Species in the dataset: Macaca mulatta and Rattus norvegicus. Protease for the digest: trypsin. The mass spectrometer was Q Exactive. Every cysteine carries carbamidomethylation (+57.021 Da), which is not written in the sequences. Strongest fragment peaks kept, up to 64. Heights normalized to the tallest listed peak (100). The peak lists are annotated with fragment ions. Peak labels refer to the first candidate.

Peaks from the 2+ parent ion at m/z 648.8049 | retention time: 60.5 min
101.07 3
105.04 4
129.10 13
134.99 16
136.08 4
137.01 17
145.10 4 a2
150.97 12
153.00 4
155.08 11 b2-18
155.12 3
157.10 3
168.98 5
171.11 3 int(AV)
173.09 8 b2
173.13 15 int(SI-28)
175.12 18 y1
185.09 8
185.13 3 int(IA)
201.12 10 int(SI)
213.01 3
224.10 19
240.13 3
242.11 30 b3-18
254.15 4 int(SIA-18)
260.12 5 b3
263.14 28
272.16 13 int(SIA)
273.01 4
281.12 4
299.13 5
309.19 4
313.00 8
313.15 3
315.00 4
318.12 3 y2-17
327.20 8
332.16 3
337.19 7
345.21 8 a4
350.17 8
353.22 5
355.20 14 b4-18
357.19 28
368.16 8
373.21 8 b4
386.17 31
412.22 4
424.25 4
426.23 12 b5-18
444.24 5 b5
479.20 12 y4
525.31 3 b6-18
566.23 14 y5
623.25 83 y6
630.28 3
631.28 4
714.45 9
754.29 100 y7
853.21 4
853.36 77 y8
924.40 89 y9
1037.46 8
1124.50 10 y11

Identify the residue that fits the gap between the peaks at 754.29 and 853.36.
They sit 99.07 apart, and that matches valine (V) (residue mass 99.07).

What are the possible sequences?
ATSIAVMGSGSCR
Reliability: almost certain, 99%